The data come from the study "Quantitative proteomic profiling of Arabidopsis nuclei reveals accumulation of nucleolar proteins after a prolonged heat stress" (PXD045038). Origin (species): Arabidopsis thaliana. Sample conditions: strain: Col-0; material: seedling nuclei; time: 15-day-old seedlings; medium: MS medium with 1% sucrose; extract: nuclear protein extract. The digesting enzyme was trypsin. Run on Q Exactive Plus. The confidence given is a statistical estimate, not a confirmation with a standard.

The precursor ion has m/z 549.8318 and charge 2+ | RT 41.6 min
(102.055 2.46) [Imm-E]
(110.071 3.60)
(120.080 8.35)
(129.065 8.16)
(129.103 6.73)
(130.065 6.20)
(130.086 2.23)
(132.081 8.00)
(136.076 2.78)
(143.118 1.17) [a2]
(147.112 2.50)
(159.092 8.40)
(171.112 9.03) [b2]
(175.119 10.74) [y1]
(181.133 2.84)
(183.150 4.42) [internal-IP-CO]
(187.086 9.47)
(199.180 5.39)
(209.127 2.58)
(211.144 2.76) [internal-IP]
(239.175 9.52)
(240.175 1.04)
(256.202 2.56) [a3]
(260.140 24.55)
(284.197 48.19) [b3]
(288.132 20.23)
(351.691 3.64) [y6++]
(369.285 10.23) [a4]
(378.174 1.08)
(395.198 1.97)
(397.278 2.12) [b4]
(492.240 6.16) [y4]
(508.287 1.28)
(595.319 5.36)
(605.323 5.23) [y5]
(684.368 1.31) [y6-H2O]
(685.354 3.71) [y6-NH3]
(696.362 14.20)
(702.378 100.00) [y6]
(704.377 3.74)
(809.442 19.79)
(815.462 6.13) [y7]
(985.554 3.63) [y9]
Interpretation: LGLIPLTSER
Match confidence: almost certain
Runners-up: -
Mods: none | Elemental formula: C49H87N13O15 | Monoisotopic mass: 1097.6445 Da | Precursor error: +4.2 ppm | Cleavages seen: 7 of 9 | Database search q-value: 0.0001 | Protein match: DNA-directed RNA polymerases II, IV and V subunit 3 (NRPB3, Q39211) | Protein positions: 71-80 | Stretches of unproven order: T7-E9